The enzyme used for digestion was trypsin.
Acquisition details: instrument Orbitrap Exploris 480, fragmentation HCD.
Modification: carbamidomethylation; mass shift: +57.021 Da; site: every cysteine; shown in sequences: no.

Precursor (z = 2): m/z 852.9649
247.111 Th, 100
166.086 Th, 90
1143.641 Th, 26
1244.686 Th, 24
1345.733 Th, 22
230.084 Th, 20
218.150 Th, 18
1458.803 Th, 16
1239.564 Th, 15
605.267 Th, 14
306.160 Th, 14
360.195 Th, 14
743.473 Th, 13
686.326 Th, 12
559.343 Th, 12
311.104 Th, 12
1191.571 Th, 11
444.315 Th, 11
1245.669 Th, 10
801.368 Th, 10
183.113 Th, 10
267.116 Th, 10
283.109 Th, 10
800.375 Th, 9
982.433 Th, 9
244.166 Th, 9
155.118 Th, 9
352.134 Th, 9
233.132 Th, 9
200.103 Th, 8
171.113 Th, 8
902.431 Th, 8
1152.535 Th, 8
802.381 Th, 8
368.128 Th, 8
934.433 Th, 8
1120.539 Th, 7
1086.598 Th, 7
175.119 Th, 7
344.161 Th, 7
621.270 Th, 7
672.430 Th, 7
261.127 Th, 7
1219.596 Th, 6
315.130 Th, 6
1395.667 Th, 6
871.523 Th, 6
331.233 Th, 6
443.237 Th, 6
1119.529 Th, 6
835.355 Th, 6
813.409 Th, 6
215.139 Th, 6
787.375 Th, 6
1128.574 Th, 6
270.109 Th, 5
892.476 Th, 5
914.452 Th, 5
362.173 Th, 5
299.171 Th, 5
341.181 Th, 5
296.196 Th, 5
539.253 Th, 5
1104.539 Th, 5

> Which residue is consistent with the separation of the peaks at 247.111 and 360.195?
The gap comes to 113.084. The residue that fits is leucine or isoleucine (L/I), residue mass 113.084.

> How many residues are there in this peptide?
Length: 16 residues.

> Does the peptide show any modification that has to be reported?
Yes: oxidation on M2.

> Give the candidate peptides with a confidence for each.
VM(+15.99)ITTGSQQALDLIAK (99%)

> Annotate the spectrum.
183.113 [b2-CH4SO]; 218.150 [y2]; 247.111 [b2]; 296.196 [b3-CH4SO]; 331.233 [y3]; 344.161 [int. M(+15.99)IT-H2O]; 360.195 [b3]; 362.173 [int. M(+15.99)IT]; 443.237 [b4-H2O]; 444.315 [y4]; 559.343 [y5]; 672.430 [y6]; 743.473 [y7]; 871.523 [y8]; 1128.574 [b11-H2O]; 1143.641 [y11]; 1244.686 [y12]; 1345.733 [y13]; 1458.803 [y14]
Probably mixed in: M(+15.99)YGVSGLFTEPSDMR (2+), giving 175.119 [y1]; 306.160 [y2]; 311.104 [b2]; 368.128 [b3]; 605.267 [y5]; 835.355 [y7]; 982.433 [y8]; 1152.535 [y10]; 1239.564 [y11]